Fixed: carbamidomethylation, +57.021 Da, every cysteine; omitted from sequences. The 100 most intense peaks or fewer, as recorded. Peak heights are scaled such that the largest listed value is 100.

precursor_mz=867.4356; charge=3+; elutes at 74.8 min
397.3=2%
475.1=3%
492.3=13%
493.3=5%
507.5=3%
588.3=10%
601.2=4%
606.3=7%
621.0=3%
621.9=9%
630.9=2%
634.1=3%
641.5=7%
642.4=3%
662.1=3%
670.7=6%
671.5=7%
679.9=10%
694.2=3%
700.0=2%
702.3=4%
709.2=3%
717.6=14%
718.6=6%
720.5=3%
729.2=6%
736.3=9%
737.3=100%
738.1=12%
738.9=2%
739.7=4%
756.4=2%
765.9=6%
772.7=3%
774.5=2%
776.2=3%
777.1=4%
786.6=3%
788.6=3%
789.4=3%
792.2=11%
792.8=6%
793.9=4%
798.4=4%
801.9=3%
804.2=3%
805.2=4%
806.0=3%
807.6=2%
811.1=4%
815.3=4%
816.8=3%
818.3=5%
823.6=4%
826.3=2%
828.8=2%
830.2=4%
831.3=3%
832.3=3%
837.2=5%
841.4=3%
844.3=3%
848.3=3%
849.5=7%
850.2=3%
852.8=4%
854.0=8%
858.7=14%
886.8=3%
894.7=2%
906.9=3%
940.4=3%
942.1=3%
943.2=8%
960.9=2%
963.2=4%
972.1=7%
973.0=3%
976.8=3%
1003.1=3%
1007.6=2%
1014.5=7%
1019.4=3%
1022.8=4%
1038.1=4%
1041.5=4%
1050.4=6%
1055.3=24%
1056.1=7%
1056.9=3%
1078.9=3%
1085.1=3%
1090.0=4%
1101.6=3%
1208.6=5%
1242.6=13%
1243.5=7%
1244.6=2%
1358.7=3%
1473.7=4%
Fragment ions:
- b20^2, 1055.3
- y11, 1242.6
- y4, 492.3
- y15-H2O^2, 792.2
- b13^2, 679.9
- y11^2, 621.9
- y11+i, 1243.5
- y9, 1014.5
- y4+i, 493.3
- b13, 1358.7
- b7, 709.2
Ranked matches: {"GQPLSPEKYVTSAPMPEPQAPGRY": "leaning, 80%"}
Precursor neutral mass: 2599.285 Da

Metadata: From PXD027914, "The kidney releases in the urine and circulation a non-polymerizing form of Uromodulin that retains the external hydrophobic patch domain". The sample was prepared from Homo sapiens. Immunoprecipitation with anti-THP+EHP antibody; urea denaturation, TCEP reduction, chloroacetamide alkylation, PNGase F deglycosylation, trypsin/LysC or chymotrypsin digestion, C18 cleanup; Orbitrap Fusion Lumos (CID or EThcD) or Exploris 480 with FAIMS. The sample: method: Orbitrap Fusion Lumos, chymotrypsin digest, CID. Digested with chymotrypsin. For these spectra the fragmentation method was CID. MS2 resolution: low (0.5 m/z tolerance).